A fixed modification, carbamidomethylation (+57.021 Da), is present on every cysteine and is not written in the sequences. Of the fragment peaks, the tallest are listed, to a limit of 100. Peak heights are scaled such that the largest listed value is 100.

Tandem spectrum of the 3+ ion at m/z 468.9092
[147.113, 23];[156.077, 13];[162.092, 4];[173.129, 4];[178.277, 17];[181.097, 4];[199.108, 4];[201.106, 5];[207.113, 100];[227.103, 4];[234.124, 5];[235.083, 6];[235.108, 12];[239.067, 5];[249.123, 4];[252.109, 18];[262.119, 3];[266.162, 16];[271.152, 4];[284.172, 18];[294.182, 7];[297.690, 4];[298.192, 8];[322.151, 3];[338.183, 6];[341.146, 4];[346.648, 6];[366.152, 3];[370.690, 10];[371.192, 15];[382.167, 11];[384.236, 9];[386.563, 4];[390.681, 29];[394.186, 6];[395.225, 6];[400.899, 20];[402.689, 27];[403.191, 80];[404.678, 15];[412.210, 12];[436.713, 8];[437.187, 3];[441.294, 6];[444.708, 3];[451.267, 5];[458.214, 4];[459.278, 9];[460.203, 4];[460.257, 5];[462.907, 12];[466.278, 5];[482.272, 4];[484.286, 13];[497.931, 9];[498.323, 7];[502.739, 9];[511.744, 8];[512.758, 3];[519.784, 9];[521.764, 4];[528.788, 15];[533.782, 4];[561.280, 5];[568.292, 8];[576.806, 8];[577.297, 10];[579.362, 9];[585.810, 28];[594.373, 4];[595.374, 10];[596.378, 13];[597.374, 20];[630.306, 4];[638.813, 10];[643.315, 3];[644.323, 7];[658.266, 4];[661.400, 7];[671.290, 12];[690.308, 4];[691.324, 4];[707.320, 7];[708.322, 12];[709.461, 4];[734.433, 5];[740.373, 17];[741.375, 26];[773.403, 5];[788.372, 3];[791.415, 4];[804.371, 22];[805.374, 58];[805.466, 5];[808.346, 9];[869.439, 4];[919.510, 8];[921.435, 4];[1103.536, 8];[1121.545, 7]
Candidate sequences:
1. SFNHNAHLTVHK - 99%
Modified residues: none | Theoretical neutral mass: 1403.7058 Da | Explained intensity: 39% | Bond coverage: 10 of 11 | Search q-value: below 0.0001 | Observed mass: 1403.706 Da | Order not fixed by the main ion series: S1-F2
Peaks accounted for:
- 147.113: y1+
- 207.113: a2+
- 235.108: b2+
- 266.162: y2-H2O+
- 284.172: y2+
- 338.183: int(TVH)
- 366.152: int(NHN)
- 404.678: b7++
- 437.187: int(NHNA)
- 451.267: int(HLTV)
- 460.203: int(HNAH)
- 460.257: y8++
- 462.907: prec-H2O+++
- 466.278: y4-H2O+
- 484.286: y4+
- 502.739: b9-H2O++
- 511.744: b9++
- 519.784: y9-H2O++
- 528.788: y9++
- 561.280: b10++
- 576.806: y10-H2O++
- 577.297: y10-NH3++
- 579.362: y5-H2O+
- 585.810: y10++
- 597.374: y5+
- 671.290: b6+
- 734.433: y6+
- 805.466: y7+
- 808.346: b7+
- 919.510: y8+
- 921.435: b8+
- 1103.536: b10-H2O+
- 1121.545: b10+

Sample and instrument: The study covers Homo sapiens and Mus musculus. Sample conditions: genotype: JMJD5 catalytically dead mutant. The digest was prepared with trypsin. Which instrument and fragmentation? Orbitrap Fusion Lumos and HCD.